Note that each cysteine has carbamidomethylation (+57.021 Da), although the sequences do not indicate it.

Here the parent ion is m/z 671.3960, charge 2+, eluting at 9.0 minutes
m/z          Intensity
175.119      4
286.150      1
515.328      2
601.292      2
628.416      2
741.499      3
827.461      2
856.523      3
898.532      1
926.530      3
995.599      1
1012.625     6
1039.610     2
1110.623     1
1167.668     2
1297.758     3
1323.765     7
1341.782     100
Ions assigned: 175.119 y1, 515.328 y4, 628.416 y5, 741.499 y6, 856.523 y7, 1012.625 y8, 601.292 b5, 827.461 b7, 926.530 b8, 1039.610 b9, 1167.668 b10, 286.150 y2-NH3, 995.599 y8-NH3, 1110.623 y9-NH3, 898.532 a8, 1341.782 p
Interpretation: LTDRDIIVLQR (near certain, 99%)
Chemical formula: C58H104N18O18 | Precursor mass error: -0.1 ppm | Explained intensity: 93% | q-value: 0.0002 | Neutral mass: 1340.777 Da

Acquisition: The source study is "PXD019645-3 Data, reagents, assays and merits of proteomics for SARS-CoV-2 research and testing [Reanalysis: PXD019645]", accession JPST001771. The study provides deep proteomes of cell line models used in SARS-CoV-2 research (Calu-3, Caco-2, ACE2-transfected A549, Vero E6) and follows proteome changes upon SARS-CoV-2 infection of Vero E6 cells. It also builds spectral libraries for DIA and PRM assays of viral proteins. Recorded for this sample: material: cells. Proteins were digested with trypsin. Spectra from Orbitrap Fusion Lumos.